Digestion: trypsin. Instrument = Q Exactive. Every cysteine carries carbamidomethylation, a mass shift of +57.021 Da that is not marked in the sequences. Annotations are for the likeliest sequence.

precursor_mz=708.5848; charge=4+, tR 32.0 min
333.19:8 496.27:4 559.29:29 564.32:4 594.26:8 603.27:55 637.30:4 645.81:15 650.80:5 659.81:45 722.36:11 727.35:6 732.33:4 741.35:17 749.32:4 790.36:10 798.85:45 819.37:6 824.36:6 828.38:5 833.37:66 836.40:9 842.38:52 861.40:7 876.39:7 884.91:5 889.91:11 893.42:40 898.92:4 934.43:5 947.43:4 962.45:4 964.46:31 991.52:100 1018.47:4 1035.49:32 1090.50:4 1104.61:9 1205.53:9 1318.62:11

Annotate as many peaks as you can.
- 333.19: y2+ +WK
- 559.29: y4+ +PE
- 722.36: y5+ +Y
- 836.40: y6+ +N
- 893.42: y7+ +G
- 964.46: y8+ +A
- 1035.49: y9+ +A
- 790.36: b8+
- 861.40: b9+ +A
- 962.45: b10+ +T
- 1090.50: b11+ +Q
- 1205.53: b12+ +D
- 603.27: b12++
- 1318.62: b13+ +L
- 659.81: b13++
- 741.35: b14++ +Y
- 798.85: b15++ +D
- 842.38: b16++ +S
- 898.92: b17++ +I
- 934.43: b18++ +A
- 819.37: y6-NH3+
- 876.39: y7-NH3+
- 947.43: y8-NH3+
- 1018.47: y9-NH3+
- 594.26: b12-H2O++
- 650.80: b13-H2O++
- 732.33: b14-H2O++
- 833.37: b16-H2O++
- 889.91: b17-H2O++

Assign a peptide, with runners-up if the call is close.
1) VGGTNHSHATQDLYDSIAAGNYPEWK (99%)

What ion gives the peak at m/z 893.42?
It is y7+ at m/z 893.42: the last 7 residues (GNYPEWK), charge 1+.

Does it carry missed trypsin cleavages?
No missed sites.